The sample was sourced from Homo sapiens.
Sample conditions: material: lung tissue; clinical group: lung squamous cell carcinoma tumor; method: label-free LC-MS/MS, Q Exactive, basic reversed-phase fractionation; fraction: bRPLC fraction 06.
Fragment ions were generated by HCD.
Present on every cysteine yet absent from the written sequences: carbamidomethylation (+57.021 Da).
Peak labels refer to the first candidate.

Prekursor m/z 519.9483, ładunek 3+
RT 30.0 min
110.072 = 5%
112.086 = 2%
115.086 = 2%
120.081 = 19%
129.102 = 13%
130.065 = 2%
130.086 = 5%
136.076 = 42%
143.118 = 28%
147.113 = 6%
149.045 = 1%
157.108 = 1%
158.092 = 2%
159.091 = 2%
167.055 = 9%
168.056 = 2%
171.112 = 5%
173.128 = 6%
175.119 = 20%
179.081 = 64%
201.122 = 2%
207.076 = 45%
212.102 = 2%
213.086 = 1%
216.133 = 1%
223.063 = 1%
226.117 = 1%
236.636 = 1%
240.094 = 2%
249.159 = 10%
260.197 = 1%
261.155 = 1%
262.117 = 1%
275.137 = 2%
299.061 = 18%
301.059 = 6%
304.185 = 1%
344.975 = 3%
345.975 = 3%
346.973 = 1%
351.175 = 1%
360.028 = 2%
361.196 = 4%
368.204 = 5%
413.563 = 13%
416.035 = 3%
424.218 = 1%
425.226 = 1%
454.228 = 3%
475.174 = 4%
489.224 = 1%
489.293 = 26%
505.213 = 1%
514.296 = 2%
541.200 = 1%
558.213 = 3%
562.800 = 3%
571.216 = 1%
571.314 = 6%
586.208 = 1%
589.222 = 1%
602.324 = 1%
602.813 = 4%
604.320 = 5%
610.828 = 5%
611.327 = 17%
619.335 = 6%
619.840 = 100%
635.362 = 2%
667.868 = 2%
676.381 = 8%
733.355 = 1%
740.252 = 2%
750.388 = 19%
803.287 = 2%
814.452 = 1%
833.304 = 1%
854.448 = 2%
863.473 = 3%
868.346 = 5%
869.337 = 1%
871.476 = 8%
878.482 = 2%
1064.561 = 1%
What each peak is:
m/z 175.119: y1
m/z 361.196: y2
m/z 489.293: y3
m/z 604.320: y4
m/z 814.452: y6
m/z 871.476: y7
m/z 514.296: y8 2+
m/z 571.314: y9 2+
m/z 619.840: y10 2+
m/z 413.563: y10 3+
m/z 676.381: y11 2+
m/z 207.076: b1
m/z 157.108: y1-H2O
m/z 158.092: y1-NH3
m/z 236.636: y3-NH3 2+
m/z 854.448: y7-NH3
m/z 562.800: y9-NH3 2+
m/z 611.327: y10-NH3 2+
m/z 667.868: y11-NH3 2+
m/z 179.081: a1
m/z 212.102: PN internal
m/z 368.204: PNR internal
m/z 425.226: PNRG internal
m/z 635.362: PNRGPL internal
m/z 112.086: immonium R-NH3
m/z 136.076: immonium Y
m/z 159.091: immonium W
Peptide call: (+43.01)-YIPNRGPLDKWR
Match confidence: 0.99
Mods: carbamylation on the N-terminus
Calculated mass: 1556.8212 Da
Share of listed intensity explained: 62%
Bond coverage: 10 of 11
Measured neutral mass: 1556.823 Da